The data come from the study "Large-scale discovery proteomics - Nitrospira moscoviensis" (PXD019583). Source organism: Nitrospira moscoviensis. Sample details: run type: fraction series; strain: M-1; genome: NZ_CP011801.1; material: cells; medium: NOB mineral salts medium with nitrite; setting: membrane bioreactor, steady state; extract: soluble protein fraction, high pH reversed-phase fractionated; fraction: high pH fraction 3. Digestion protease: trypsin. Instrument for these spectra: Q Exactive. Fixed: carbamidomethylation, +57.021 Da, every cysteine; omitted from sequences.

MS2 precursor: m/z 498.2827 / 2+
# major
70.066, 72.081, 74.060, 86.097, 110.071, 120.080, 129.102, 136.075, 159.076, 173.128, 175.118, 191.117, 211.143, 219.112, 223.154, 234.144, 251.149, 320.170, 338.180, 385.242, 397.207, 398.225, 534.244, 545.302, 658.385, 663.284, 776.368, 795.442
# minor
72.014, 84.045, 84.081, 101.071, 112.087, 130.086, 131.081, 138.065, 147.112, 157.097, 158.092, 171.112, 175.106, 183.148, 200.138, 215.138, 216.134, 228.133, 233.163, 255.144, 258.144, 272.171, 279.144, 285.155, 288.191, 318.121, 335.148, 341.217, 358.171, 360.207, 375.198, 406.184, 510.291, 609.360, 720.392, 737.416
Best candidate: TGVQVIYSK with an M+1 precursor
How sure: high
Other possibilities: KSKNSLYR (very low)
More than one sequence is compatible with the scan.
Chemical formula: C45H75N11O14
Labelled peaks under the best match: V immonium = 72.081; a1 = 74.060; Q-NH3 immonium = 84.045; K-NH3 immonium = 84.081; L/I immonium = 86.097; Q immonium = 101.071; y1-H2O = 129.102; y1-NH3 = 130.086; a2 = 131.081; Y immonium = 136.075; y1 = 147.112; b2 = 159.076; y2-H2O = 216.134; y2 = 234.144; b3 = 258.144; int(GVQ) = 285.155; int(QVI) = 341.217; y6-H2O++ = 360.207; y3 = 397.207; y4 = 510.291; y5 = 609.360; y6-NH3 = 720.392; y6 = 737.416
Probable co-eluting peptide: AFLEQACR/2 at m/z 497.74, with y1 = 175.118; b2 = 219.112; y2 = 335.148; y3 = 406.184; y4 = 534.244; y5 = 663.284; y6 = 776.368